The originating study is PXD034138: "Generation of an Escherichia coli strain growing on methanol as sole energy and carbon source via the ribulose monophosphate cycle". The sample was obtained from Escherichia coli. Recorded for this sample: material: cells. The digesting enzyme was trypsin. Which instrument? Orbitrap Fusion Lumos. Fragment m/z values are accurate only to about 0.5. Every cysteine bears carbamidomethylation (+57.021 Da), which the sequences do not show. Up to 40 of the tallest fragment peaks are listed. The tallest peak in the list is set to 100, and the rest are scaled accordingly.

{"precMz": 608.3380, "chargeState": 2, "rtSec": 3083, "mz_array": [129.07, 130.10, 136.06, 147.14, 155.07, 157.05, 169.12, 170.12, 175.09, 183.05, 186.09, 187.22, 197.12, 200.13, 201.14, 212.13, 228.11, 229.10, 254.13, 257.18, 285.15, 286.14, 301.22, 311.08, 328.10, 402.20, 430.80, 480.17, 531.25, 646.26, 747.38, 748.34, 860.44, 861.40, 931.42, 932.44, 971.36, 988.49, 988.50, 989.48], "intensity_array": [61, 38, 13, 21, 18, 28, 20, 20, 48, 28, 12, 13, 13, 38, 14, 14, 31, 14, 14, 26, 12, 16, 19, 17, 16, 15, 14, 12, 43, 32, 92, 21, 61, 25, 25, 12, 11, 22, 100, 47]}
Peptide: GAVGALTDEVKR - firm
Mods: none | Formula: C51H90N16O18 | Theoretical neutral mass: 1214.6619 Da | Explained intensity: 70% | Cleavages seen: 9 of 11 | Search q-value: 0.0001 | Residues whose order the peaks leave open: G1-A2, V10-K11
Fragment matches:
b2 129.07
y1-H2O 157.05
y1 175.09
a3 200.13
b3 228.11
a4 257.18
b4 285.15
y2-NH3 286.14
a5 328.10
y3 402.20
y7++ 430.80
y4 531.25
y5 646.26
y6 747.38
y6 isotope 748.34
y7 860.44
y7 isotope 861.40
y8 931.42
y8 isotope 932.44
y9 988.50
y9 isotope 989.48